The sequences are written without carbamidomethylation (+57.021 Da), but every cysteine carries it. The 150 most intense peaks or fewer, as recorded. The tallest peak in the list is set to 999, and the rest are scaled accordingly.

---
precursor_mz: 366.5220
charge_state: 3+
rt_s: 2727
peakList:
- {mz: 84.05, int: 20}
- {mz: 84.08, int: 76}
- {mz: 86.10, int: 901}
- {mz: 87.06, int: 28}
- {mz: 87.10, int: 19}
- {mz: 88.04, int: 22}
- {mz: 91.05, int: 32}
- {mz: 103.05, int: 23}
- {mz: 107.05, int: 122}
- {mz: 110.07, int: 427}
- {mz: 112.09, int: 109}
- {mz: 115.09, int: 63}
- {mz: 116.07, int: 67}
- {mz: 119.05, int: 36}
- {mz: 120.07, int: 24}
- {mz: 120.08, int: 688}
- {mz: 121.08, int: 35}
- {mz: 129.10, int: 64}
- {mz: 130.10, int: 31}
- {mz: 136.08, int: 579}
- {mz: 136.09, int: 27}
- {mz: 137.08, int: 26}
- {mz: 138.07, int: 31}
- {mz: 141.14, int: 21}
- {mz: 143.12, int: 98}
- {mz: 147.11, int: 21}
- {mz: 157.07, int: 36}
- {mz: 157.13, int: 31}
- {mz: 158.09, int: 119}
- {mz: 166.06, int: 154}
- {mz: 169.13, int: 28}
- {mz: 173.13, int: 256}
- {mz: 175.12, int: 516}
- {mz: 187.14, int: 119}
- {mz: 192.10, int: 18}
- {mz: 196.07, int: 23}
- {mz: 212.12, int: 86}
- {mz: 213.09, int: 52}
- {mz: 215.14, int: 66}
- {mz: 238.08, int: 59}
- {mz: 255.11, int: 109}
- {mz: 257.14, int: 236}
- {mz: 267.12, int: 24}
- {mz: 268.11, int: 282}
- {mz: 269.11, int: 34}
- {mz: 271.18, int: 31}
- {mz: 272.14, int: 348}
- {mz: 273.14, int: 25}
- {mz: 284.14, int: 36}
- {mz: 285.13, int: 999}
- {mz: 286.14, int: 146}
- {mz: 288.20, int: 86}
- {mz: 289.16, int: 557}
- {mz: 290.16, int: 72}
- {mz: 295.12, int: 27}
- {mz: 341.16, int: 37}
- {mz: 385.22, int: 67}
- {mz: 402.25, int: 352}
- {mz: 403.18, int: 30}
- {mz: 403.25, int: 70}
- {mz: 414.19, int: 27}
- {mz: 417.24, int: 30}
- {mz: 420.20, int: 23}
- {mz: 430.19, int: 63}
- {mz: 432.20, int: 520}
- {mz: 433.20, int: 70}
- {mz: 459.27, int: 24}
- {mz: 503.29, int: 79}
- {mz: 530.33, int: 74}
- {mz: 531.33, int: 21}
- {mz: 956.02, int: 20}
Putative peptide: FHFYTLNR
Certainty: almost certain, 99%
Competing matches: -
Mods: none; Molecular formula: C53H72N14O12; Calculated monoisotopic mass: 1096.5454 Da; Mass error: -1.1 ppm; Cleavages seen: 6 of 7; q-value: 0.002; Measured neutral mass: 1096.544 Da; Order taken from the database: F1-H2
Fragment annotation: 175.12: y1+, 289.16: y2+, 402.25: y3+, 503.29: y4+, 285.13: b2+, 432.20: b3+, 158.09: y1-NH3+, 272.14: y2-NH3+, 385.22: y3-NH3+, 267.12: b2-H2O+, 414.19: b3-H2O+, 257.14: a2+, 187.14: int. TL-CO, 215.14: int. TL, 86.10: imm L/I, 87.06: imm N, 110.07: imm H, 112.09: imm R-NH3, 120.08: imm F, 136.08: imm Y, 87.10: imm L/I iso1, 121.08: imm F iso1, 137.08: imm Y iso1, 273.14: y2-NH3+ iso1, 286.14: b2+ iso1, 290.16: y2+ iso1, 403.25: y3+ iso1, 433.20: b3+ iso1

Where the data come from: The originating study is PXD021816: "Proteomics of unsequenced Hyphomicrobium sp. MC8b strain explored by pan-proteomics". The sample under study is from Hyphomicrobium sp. MC8b. Sample details: strain: MC8b; material: cells; medium: mineral minimal medium; time: exponential phase; genome: PRJEB40967. Digest: trypsin. Data were collected on Q Exactive HF.